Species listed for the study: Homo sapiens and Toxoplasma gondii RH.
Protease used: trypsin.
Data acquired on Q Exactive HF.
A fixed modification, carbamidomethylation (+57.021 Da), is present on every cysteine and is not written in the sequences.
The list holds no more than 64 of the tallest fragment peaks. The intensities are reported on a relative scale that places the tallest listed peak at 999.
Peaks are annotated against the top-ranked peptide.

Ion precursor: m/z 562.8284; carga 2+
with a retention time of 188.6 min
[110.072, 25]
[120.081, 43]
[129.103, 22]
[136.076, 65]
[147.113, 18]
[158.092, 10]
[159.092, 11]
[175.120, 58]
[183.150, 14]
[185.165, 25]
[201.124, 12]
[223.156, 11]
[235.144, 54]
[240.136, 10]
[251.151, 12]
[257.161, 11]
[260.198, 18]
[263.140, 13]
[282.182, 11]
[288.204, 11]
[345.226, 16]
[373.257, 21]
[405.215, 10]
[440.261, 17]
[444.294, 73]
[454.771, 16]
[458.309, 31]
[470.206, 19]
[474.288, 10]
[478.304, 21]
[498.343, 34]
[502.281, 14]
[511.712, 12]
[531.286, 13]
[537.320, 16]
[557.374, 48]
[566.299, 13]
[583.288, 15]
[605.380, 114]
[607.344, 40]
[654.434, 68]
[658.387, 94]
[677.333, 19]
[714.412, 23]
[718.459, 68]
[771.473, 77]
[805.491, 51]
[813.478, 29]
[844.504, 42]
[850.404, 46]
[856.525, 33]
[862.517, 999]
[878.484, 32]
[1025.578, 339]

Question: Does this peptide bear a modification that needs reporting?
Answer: None to report.

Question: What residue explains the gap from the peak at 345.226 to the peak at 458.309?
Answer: For a gap of 113.083, the match is leucine or isoleucine (L/I), with residue mass 113.084.

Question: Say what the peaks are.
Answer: 175.120 is y1, 288.204 is y2, 345.226 is y3, 458.309 is y4, 605.380 is y5, 718.459 is y6, 805.491 is y7, 862.517 is y8, 1025.578 is y9, 263.140 is b2, 158.092 is y1-17, 844.504 is y8-18, 235.144 is a2, 201.124 is int. SL, 405.215 is int. GSLF, 120.081 is imm(F), 136.076 is imm(Y)

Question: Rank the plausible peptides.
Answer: VYGSLFLGLR
Confidence: near certain, 99%

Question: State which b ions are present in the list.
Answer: b2.

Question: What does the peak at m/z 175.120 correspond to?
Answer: m/z 175.120 is due to y1, that is, the last residue (R), charge 1+.

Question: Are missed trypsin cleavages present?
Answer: Count: 0.